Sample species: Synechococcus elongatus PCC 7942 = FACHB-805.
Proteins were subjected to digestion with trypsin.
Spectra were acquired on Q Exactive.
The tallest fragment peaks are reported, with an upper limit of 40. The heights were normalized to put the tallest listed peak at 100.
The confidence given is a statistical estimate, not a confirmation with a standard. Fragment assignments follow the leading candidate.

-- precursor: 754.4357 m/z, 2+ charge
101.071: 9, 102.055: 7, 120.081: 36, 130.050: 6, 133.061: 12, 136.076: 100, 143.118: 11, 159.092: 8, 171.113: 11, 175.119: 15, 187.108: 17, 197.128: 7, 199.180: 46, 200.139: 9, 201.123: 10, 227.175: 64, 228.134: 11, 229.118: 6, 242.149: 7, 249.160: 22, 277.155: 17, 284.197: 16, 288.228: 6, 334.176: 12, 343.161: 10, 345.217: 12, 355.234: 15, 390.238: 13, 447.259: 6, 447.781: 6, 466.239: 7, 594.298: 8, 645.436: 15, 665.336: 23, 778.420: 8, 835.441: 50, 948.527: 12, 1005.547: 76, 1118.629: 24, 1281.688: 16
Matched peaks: 175.119 [y1]; 466.239 [y4]; 594.298 [y5]; 665.336 [y6]; 778.420 [y7]; 835.441 [y8]; 948.527 [y9]; 1005.547 [y10]; 1118.629 [y11]; 1281.688 [y12]; 227.175 [b2]; 390.238 [b3]; 199.180 [a2]; 143.118 [internal LG-CO]; 171.113 [internal LG]; 228.134 [internal GLG]; 242.149 [internal GLA]; 249.160 [internal LY-CO]; 277.155 [internal LY]; 284.197 [internal LGL]; 334.176 [internal YLG]; 355.234 [internal LGLA]; 447.259 [internal LYLG]; 101.071 [imm. Q]; 136.076 [imm. Y]
Best candidate: LLYLGLGLAQAGYR (very strong)
Modified residues: none
Calculated mass: 1506.8558 Da
Backbone bonds with an ion: 10 of 13
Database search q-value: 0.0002
Measured neutral mass: 1506.857 Da
Stretches of unproven order: A11-Y13